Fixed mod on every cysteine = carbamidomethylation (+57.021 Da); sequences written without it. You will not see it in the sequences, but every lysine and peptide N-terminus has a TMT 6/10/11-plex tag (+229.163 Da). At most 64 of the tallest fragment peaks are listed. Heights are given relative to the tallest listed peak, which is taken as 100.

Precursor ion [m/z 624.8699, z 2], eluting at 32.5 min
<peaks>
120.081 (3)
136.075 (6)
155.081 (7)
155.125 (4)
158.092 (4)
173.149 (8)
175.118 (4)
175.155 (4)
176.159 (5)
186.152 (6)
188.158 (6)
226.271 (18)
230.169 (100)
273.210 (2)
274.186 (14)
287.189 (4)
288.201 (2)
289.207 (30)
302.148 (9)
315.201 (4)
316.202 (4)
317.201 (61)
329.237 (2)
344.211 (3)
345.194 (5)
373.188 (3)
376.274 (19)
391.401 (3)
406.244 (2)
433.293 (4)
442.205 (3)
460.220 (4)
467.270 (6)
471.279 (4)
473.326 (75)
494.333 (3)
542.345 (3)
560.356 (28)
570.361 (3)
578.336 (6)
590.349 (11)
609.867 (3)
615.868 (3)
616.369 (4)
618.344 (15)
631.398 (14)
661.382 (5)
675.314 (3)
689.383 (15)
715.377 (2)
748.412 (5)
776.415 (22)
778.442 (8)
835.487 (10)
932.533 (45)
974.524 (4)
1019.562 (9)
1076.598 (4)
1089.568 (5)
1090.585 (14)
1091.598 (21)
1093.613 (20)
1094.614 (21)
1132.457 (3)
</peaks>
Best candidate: SPGFASPK, almost certain, 99%
Modified residues: only the fixed ones; Monoisotopic mass: 1247.7280 Da; Share of listed intensity explained: 66%; Backbone bonds with an ion: 7 of 7; Source protein: Nuclear pore complex protein Nup153 (NUP153, P49790); Protein positions: 614-621; Taxon: Homo sapiens; Measured neutral mass: 1247.725 Da
Interpreted peaks:
imm. F: 120.081
PG internal: 155.081
whole tag: 230.169
a1: 289.207
PGF internal: 302.148
y4^2+: 316.202
b1: 317.201
PGFA internal: 373.188
y1: 376.274
PGFAS internal: 460.220
b3: 471.279
y2: 473.326
y3-H2O: 542.345
y3: 560.356
a4: 590.349
parent-H2O^2+: 615.868
parent-H2O^2+ isotope: 616.369
b4: 618.344
y4: 631.398
a5: 661.382
b5: 689.383
b6: 776.415
y6: 835.487
y7: 932.533

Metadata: Organism(s): Homo sapiens. The peptides come from proteins digested with trypsin. Precursors were fragmented using HCD; instrument: Orbitrap Fusion.